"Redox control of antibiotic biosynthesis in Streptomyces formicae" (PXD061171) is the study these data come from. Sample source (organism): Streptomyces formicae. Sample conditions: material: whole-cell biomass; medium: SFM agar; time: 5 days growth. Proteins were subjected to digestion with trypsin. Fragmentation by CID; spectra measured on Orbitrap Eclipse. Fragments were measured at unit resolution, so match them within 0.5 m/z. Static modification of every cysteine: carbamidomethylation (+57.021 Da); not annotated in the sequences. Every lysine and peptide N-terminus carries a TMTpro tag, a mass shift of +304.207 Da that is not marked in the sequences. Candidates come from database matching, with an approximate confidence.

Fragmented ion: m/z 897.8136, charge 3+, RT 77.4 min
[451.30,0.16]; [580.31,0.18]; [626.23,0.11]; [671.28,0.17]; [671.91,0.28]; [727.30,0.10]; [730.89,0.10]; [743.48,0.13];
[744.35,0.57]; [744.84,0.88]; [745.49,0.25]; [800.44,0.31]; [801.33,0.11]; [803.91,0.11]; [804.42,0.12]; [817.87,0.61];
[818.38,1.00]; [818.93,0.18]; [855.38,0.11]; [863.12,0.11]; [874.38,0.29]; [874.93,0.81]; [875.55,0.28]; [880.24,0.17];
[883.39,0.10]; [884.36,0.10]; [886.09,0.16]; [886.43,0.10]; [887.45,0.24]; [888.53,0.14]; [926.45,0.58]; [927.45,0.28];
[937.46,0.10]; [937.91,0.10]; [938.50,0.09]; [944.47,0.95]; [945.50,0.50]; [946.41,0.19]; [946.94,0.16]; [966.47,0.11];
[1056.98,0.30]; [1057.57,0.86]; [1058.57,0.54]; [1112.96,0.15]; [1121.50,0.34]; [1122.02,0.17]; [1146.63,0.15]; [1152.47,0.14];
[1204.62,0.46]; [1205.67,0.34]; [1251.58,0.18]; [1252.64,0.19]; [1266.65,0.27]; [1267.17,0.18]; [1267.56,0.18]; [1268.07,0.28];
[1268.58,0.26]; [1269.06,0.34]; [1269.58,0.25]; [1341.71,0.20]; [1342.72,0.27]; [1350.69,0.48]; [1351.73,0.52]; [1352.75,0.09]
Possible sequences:
  YGQTTAPEVVHFIGSGYEK [99%]
PTMs: only the fixed ones; Molecular formula: C111[13C]14H189N25[15N]4O36; Error: -0.4 ppm; Matched intensity: 58%; Backbone bonds with an ion: 13 of 18; Taxon: Streptomyces formicae; Order not shown by the fragments: Y1-T5, P7-E8
Peak assignments: 818.38 [b(12)^2], 944.47 [y(6)], 744.84 [b(11)^2], 1057.57 [y(7)], 874.93 [b(13)^2], 926.45 [b(6)], 1058.57 [y(7) iso1], 945.50 [y(6) iso1], 1350.69 [b(10)], 1204.62 [y(8)], 1121.50 [b(18)^2], 1205.67 [y(8) iso1], 800.44 [y(4)], 1056.98 [b(17)^2], 887.45 [y(5)], 1341.71 [y(9)], 580.31 [y(2)], 1251.58 [b(9)], 671.28 [y(9)^2], 451.30 [y(1)], 946.94 [b(15)^2], 888.53 [y(5) iso1], 1152.47 [b(8)], 743.48 [y(3)], 626.23 [b(9)^2], 801.33 [y(4) iso1], 855.38 [b(5)], 937.46 [b(15)-H2O^2], 883.39 [y(13)^2]